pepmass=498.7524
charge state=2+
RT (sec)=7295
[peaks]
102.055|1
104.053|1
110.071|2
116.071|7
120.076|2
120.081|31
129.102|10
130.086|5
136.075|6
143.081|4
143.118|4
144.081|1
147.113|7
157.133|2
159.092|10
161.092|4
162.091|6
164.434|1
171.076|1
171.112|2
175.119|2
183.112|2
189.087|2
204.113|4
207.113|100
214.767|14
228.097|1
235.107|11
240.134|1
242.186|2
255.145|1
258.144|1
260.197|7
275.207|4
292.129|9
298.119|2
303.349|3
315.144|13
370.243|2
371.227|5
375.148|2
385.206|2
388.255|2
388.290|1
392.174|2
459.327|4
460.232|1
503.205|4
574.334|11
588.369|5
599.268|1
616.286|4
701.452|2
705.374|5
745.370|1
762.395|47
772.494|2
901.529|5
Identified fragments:
  147.113 y1 +K
  260.197 y2 +L
  388.255 y3 +Q
  574.334 y4 +W
  705.374 y5 +M
  762.395 y6 +G
  235.107 b2 +SF
  292.129 b3 +G
  129.102 y1-H2O
  130.086 y1-NH3
  242.186 y2-H2O
  370.243 y3-H2O
  371.227 y3-NH3
  745.370 y6-NH3
  207.113 a2
  315.144 internal WQ
  375.148 internal GMW
  503.205 internal GMWQ
  104.053 immonium M
  120.081 immonium F
  159.092 immonium W
Top hit: SFGMWQLK
Chance of being right: 99%
Other contenders: none
Modifications: none
Chemical formula: C47H69N11O11S
Explained intensity: 72%
Bond coverage: 6 of 7
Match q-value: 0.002

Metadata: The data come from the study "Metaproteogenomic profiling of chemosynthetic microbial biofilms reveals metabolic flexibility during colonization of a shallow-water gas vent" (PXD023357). Metaproteogenomic study of filamentous chemosynthetic microbial biofilms at a shallow-water CO2/H2S gas vent, comparing a young biofilm (grown 4 days on glass slides) with an established filament community on rocks. One sample of each stage was analysed by label-free metaproteomics, with metagenomes used for protein identification. Sample conditions: organism: microbial mat metagenome (Epsilon- and Gammaproteobacteria); material: filamentous microbial biofilm; setting: shallow-water marine gas vent, about 3 m depth; extract: total protein, Laemmli buffer and urea, in-gel trypsin digest; method: label-free nanoLC-MS/MS, C18, Q Exactive HF, data-dependent acquisition. Proteolytic enzyme: trypsin.